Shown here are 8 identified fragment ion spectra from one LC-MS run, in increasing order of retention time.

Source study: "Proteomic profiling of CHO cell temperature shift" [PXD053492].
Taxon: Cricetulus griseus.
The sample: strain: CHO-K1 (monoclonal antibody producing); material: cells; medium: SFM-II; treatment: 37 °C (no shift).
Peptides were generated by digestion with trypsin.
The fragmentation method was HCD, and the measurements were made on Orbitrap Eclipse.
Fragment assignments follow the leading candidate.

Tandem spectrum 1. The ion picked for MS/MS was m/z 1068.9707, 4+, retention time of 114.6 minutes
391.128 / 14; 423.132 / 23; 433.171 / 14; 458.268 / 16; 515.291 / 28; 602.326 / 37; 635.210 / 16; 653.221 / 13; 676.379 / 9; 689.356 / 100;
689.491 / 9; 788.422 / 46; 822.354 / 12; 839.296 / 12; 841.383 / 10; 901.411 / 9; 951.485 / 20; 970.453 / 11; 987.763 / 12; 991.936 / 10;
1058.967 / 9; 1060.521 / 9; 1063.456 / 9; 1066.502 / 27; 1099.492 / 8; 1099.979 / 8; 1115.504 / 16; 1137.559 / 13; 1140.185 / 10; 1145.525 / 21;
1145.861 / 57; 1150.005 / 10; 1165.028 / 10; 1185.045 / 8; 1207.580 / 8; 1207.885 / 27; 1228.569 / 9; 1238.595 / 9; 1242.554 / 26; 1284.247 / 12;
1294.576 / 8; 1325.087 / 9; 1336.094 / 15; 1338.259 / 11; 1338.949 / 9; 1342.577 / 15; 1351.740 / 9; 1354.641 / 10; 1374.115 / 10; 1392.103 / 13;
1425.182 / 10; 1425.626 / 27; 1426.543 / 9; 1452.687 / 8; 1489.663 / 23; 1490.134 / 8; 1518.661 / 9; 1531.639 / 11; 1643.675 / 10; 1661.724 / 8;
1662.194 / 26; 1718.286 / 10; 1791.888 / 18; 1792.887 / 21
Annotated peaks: 458.268 y4+ | 515.291 y5+ +G | 602.326 y6+ +S | 689.356 y7+ +S | 788.422 y8+ +V | 951.485 y9+ +Y | 1066.502 y10+ +D | 1137.559 y11+ +A | 1238.595 y12+ +T | 1452.687 y14+ +VD | 1791.888 y17+ +PIE | 1145.525 y31+++ | 1284.247 y34+++ +TEW | 423.132 b3+ +DFC[+57.0215] | 653.221 b5+ +TE | 839.296 b6+ +W | 635.210 b5-H2O+ | 391.128 int C[+57.0215]TE | 1145.861 y31+++ M+1 | 1792.887 y17+ M+1
Suggested sequence: DFC[+57.0215]TEWPAALDTDEKC[+57.0215]EEHFPIEVDTADYVSSGPSVR
Reliability: 0.90
Chemical formula: C185H270N46O67S2
Share of listed intensity explained: 49%
Neutral mass: 4271.854 Da

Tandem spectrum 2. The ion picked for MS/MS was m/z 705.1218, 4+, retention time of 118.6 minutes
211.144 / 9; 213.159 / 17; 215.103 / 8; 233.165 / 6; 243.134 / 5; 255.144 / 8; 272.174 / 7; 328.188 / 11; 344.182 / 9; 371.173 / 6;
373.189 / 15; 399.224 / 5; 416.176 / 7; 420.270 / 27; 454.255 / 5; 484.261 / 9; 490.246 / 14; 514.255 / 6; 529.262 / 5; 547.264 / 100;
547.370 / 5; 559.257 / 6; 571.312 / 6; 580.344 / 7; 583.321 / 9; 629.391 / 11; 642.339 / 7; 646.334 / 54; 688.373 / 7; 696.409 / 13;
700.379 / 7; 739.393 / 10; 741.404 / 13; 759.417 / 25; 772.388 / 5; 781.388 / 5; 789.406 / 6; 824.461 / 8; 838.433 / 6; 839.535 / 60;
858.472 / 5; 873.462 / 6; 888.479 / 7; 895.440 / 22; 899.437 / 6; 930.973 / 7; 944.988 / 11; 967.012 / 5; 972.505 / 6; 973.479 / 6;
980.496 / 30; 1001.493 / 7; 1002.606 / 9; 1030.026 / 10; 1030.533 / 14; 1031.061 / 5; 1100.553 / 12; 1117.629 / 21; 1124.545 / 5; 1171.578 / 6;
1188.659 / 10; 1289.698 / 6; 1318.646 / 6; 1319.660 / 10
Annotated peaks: 272.174 y2+ +PR | 490.246 y4+ +SM | 547.264 y5+ +G | 646.334 y6+ +V | 759.417 y7+ +L | 858.472 y8+ +V | 215.103 b2+ +DV | 328.188 b3+ +I | 399.224 b4+ +A | 1001.493 b9+ | 1100.553 b10+ +V | 1171.578 b11+ +A | 1318.646 b12+ +F | 781.388 b14++ +KD | 895.440 b16++ +LD | 944.988 b17++ +V | 980.496 b18++ +A | 1030.026 b19++ +V | 255.144 y2-NH3+ | 529.262 y5-H2O+ | 741.404 y7-H2O+ | 772.388 b14-H2O++ | 973.479 a9+ | 1030.533 b19++ M+1 | 1319.660 b12+ M+1
Suggested sequence: DVIATDKEEVAFKDLDVAVLVGSMPR
Reliability: 0.99
Chemical formula: C124H205N31O41S
Share of listed intensity explained: 51%
Protein match: Malate dehydrogenase (Mdh1, G3HDQ2)
Neutral mass: 2816.458 Da
Apparently also in the isolation window: VLC[+57.0215]PIIQTADYPINLAAIK [z=3] - 213.159 b2+ | 373.189 b3+ | 696.409 b6+ | 839.535 y8+ | 1117.629 y10+ | 1188.659 y11+

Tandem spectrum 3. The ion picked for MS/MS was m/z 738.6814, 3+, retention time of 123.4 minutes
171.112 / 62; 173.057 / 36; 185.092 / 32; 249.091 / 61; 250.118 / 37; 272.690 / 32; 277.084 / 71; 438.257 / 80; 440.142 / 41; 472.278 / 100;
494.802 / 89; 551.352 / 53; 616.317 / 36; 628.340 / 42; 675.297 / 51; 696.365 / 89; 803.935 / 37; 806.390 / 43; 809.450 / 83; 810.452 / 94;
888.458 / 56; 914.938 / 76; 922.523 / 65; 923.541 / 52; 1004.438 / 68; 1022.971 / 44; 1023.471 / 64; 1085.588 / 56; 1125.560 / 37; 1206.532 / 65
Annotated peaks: 472.278 y4+ | 696.365 y6+ +SH | 809.450 y7+ +L | 922.523 y8+ +L | 1085.588 y9+ +Y | 277.084 b2+ +M[+15.9949]E | 440.142 b3+ +Y | 249.091 a2+
Suggested sequence: M[+15.9949]EYFEEAVNYLLSHPEVK
Reliability: 0.90
Chemical formula: C101H148N22O32S
Share of listed intensity explained: 32%
Neutral mass: 2213.022 Da

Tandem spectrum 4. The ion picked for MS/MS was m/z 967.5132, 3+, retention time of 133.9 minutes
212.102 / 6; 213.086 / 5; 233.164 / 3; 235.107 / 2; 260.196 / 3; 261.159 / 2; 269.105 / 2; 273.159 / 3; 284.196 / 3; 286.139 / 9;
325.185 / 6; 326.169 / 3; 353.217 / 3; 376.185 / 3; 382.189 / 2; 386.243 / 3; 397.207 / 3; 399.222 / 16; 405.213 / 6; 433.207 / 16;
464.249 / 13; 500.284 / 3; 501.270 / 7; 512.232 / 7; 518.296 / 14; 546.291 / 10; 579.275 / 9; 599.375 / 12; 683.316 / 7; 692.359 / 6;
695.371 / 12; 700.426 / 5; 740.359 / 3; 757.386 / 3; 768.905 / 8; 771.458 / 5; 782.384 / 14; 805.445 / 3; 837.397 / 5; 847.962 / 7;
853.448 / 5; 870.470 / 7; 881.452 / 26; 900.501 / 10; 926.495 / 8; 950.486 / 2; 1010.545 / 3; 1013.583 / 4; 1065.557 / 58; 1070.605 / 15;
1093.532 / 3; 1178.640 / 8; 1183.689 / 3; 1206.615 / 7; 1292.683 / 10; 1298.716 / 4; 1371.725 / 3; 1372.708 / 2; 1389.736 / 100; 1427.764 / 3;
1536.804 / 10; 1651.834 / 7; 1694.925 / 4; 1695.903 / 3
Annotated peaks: 260.196 y2+ +LK | 599.375 y5+ +PLE | 700.426 y6+ +T | 771.458 y7+ +A | 900.501 y8+ +E | 1013.583 y9+ +I | 1070.605 y10+ +G | 1183.689 y11+ +L | 1298.716 y12+ +D | 1427.764 y13+ +E | 1694.925 y16+ +PGL | 847.962 y16++ | 1010.545 y19++ +PDL | 269.105 b2+ +MH | 382.189 b3+ +I | 683.316 b6+ +SDV | 782.384 b7+ +V | 881.452 b8+ +V | 1093.532 b10+ +PD | 1206.615 b11+ +L | 286.139 int DLG | 326.169 int PDL | 397.207 int PGLE | 512.232 int PGLED
Suggested sequence: MHISDVVVPDLPGLEDLGIEATPLELK
Reliability: 0.99
Chemical formula: C130H214N30O42S
Share of listed intensity explained: 29%
Protein match: NADH dehydrogenase [ubiquinone] 1 alpha subcomplex subunit 9, mitochondrial (Ndufa9, G3GUK6)
Neutral mass: 2899.518 Da
Apparently also in the isolation window: LGLDFPNLPYLIDGPYK [z=2] - 284.196 b3+ | 399.222 b4+ | 464.249 y4+ | 546.291 b5+ | 579.275 y5+ | 692.359 y6+ | 757.386 b7+ | 805.445 y7+ | 870.470 b8+ | 1065.557 y9+ | 1178.640 y10+ | 1292.683 y11+ | 1389.736 y12+ | 1536.804 y13+ | 1651.834 y14+

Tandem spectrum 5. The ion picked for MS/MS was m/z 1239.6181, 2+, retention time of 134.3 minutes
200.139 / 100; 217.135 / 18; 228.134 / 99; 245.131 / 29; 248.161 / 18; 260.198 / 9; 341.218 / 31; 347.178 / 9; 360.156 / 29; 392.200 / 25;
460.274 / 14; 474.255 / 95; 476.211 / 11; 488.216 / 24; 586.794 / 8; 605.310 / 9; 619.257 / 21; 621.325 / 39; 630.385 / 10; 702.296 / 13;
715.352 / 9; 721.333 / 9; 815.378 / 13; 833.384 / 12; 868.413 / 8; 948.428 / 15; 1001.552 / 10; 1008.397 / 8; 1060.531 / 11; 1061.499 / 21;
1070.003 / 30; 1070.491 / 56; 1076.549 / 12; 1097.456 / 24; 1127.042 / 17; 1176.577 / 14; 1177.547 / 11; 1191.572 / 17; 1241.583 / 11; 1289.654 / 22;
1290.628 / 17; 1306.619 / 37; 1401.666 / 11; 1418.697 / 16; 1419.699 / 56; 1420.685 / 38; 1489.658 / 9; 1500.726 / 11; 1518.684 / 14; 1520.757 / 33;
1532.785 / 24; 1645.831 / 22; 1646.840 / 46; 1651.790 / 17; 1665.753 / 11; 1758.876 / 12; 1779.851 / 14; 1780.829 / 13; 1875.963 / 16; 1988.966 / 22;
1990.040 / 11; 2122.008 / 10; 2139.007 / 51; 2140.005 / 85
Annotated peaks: 260.198 y2+ +LK | 460.274 y4+ +EA | 630.385 y6+ +AV | 1001.552 y9+ +LEE | 1289.654 y12+ +NSS | 1418.697 y13+ +E | 1645.831 y15+ +NL | 245.131 b2+ +LM | 392.200 b3+ +F | 605.310 b5+ +VN | 1060.531 b9+ | 1401.666 y13-NH3+ | 217.135 a2+
Suggested sequence: LMFVNDINLENSSLEEAVEALK
Reliability: 0.90
Chemical formula: C108H176N26O38S
Share of listed intensity explained: 13%
Neutral mass: 2477.222 Da
Apparently also in the isolation window: NIIPFDQMTIDDLNEVFPETK [z=2] - 228.134 b2+ | 248.161 y2+ | 341.218 b3+ | 474.255 y4+ | 621.325 y5+ | 1306.619 y11+ | 1419.699 y12+ | 1651.790 y14+ | 1779.851 y15+

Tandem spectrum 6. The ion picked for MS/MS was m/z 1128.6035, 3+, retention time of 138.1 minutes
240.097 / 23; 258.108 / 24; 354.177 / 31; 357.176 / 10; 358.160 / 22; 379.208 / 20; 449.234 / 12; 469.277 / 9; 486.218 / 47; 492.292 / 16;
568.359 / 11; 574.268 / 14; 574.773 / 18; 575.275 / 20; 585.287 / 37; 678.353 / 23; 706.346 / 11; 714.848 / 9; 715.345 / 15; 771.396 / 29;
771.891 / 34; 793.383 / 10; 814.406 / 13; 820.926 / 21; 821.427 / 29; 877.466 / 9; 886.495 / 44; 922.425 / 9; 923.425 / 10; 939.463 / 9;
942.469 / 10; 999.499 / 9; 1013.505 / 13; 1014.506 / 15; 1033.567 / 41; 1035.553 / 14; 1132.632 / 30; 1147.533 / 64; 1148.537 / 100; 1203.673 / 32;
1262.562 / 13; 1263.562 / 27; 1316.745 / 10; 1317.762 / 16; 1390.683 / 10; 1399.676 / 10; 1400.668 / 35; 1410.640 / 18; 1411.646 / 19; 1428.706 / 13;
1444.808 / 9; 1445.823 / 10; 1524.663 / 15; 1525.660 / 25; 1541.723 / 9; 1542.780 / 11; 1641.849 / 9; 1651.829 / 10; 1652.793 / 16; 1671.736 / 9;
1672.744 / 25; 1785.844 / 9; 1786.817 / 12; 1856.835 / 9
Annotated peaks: 449.234 y4+ | 886.495 y8+ | 1033.567 y9+ +F | 1132.632 y10+ +V | 1203.673 y11+ +A | 1316.745 y12+ +L | 1444.808 y14+ +GA | 469.277 b5+ | 1428.706 b14+ | 1411.646 b14-NH3+ | 1445.823 y14+ M+1
Suggested sequence: AIGNIVTGTDEQTQIVIDAGALAVFPNLLTNSK
Reliability: 0.90
Chemical formula: C149H247N39O50
Share of listed intensity explained: 18%
Protein match: Importin subunit alpha (Kpna2, G3HCT1)
Neutral mass: 3382.789 Da
Apparently also in the isolation window: DIEQVPQQPTYVQALFDFDPQEDGELGFR [z=3] - 358.160 b3+ | 379.208 y3+ | 486.218 b4+ | 492.292 y4+ | 585.287 b5+ | 678.353 y6+ | 793.383 y7+ | 922.425 y8+ | 1147.533 y10+ | 1262.562 y11+ | 1524.663 y13+

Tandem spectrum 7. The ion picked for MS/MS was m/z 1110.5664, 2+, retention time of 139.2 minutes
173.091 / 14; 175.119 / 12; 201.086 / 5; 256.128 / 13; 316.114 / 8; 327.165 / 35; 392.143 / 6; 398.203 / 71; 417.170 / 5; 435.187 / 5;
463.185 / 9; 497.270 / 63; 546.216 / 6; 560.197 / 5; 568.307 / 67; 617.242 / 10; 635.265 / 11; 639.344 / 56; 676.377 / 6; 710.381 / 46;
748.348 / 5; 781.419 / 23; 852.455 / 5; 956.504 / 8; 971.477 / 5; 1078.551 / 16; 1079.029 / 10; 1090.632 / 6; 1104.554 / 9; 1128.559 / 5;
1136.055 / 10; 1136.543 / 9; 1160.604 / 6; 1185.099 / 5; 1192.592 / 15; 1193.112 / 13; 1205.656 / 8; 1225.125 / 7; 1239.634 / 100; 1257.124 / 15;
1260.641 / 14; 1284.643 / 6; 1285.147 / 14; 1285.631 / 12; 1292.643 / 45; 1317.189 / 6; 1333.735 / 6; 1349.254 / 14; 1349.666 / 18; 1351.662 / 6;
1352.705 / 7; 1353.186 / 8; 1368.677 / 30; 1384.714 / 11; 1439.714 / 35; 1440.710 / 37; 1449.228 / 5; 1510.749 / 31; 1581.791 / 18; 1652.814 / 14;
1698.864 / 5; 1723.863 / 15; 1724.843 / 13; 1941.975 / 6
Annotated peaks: 175.119 y1+ +R | 956.504 y8+ | 1239.634 y10+ +PW | 1368.677 y11+ +E | 1439.714 y12+ +A | 1510.749 y13+ +A | 1581.791 y14+ +A | 1652.814 y15+ +A | 1723.863 y16+ +A | 256.128 b3+ +[+42.0106]-AAA | 327.165 b4+ +A | 398.203 b5+ +A | 497.270 b6+ +V | 568.307 b7+ +A | 639.344 b8+ +A | 710.381 b9+ +A | 781.419 b10+ +A | 852.455 b11+ +A | 1078.551 b13+ +EP | 1351.662 y11-NH3+ | 201.086 int AE | 1440.710 y12+ M+1
Suggested sequence: [+42.0106]-AAAAAVAAAAAEPWPELELAER
Reliability: 0.99
Chemical formula: C99H154N26O32
Share of listed intensity explained: 64%
Neutral mass: 2219.118 Da
Apparently also in the isolation window: TAFDEAIAELDTLNEDSYKDSTLIM[+15.9949]QLLR [z=3] - 173.091 b2+ | 435.187 b4+ | 635.265 b6+ | 676.377 y5+ | 748.348 b7+ | 1090.632 y9+ | 1205.656 y10+ | 1698.864 y14+

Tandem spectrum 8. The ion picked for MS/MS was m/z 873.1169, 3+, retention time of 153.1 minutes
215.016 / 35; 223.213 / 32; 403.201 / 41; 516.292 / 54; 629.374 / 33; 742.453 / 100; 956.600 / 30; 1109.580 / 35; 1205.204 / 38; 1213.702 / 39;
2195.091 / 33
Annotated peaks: 403.201 y3+ +NNR | 516.292 y4+ +L | 629.374 y5+ +I | 742.453 y6+ +I | 956.600 y8+ +TI | 1213.702 y10+ +EQ
Suggested sequence: YESPASDLLEWIEQTIIILNNR
Reliability: 0.90
Chemical formula: C118H185N29O38
Share of listed intensity explained: 63%
Protein match: Spectrin beta chain, non-erythrocytic 1 (I79_010919, G3HJS0)
Neutral mass: 2616.329 Da